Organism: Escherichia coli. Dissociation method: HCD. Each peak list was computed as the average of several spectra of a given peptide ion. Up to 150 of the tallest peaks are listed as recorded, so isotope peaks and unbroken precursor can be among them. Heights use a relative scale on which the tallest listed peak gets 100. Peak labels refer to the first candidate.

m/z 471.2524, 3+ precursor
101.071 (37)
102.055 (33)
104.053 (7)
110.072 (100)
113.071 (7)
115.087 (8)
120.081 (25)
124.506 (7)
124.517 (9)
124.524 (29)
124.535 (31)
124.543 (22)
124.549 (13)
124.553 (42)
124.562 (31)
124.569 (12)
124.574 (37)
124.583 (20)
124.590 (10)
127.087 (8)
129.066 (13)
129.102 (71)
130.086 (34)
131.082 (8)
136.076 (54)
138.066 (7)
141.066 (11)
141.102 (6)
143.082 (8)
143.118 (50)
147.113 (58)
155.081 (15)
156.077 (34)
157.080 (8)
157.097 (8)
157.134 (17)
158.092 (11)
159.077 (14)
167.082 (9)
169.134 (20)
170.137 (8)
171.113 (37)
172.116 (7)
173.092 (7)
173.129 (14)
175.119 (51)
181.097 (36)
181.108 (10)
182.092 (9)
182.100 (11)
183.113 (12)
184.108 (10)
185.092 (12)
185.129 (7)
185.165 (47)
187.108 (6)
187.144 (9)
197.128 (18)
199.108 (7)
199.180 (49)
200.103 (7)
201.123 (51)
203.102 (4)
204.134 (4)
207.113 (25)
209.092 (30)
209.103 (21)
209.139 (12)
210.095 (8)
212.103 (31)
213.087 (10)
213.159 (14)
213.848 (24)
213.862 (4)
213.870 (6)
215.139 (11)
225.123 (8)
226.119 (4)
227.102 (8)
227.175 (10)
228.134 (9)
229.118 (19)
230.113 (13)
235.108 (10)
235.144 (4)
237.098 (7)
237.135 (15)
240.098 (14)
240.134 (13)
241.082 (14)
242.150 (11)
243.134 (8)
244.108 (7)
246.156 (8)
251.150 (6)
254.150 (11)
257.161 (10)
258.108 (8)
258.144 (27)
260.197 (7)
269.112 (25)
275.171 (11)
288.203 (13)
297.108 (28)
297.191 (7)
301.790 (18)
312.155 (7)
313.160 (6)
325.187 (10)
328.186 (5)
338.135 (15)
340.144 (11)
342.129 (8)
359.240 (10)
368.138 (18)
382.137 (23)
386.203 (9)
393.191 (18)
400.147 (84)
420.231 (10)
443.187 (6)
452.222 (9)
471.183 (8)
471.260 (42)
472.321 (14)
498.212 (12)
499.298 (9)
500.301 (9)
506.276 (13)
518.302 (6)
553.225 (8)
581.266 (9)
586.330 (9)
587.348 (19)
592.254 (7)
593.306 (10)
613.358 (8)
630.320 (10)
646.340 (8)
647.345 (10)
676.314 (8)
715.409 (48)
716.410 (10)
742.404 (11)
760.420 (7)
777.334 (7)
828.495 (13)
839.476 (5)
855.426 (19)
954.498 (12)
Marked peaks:
y1+: 147.113
y3++: 203.102
y6+: 676.314
b2+: 171.113
b3+: 242.150
y1-H2O+: 129.102
y1-NH3+: 130.086
y2-H2O+: 258.144
y4-NH3++: 230.113
y8-NH3+: 855.426
a2+: 143.118
prec+++: 471.260
immonium E: 102.055
b2+ 13C: 172.116
Leading candidate: AVAVAAGPVEAAEEK (confidence 60%); other (confidence 40%)